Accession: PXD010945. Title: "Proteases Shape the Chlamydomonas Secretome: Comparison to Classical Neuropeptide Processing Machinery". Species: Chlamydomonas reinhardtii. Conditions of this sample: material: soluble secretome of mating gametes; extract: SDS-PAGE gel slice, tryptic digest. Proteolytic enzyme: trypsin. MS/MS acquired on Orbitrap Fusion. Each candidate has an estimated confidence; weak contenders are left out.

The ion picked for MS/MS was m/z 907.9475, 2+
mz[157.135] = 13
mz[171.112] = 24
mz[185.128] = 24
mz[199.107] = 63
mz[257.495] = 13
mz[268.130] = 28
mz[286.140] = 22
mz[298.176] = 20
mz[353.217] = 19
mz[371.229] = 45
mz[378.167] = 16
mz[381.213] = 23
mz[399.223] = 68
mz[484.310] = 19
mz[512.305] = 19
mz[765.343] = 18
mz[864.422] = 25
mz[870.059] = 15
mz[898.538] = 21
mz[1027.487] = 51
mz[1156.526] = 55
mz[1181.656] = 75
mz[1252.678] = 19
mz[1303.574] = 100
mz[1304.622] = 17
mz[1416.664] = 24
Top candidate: TPSLIFEYVNNQDFK
Confidence in the match: 99%
Mods: none; Calculated mass: 1813.8887 Da; Error: -4.5 ppm; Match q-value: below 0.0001; Protein: non-specific serine/threonine protein kinase (CHLRE_14g619166v5, A0A2K3CXV1); Protein positions: 118-132; Species: Chlamydomonas reinhardtii; Order not shown by the fragments: T1-P2, N10-K15
Interpreted peaks:
- 765.34: y6
- 864.42: y7 +V
- 1027.49: y8 +Y
- 1156.53: y9 +E
- 1303.57: y10 +F
- 1416.66: y11 +I
- 199.11: b2 +TP
- 286.14: b3 +S
- 399.22: b4 +L
- 512.31: b5 +I
- 268.13: b3-H2O
- 381.21: b4-H2O
- 171.11: a2
- 371.23: a4
- 484.31: a5
- 298.18: internal PSL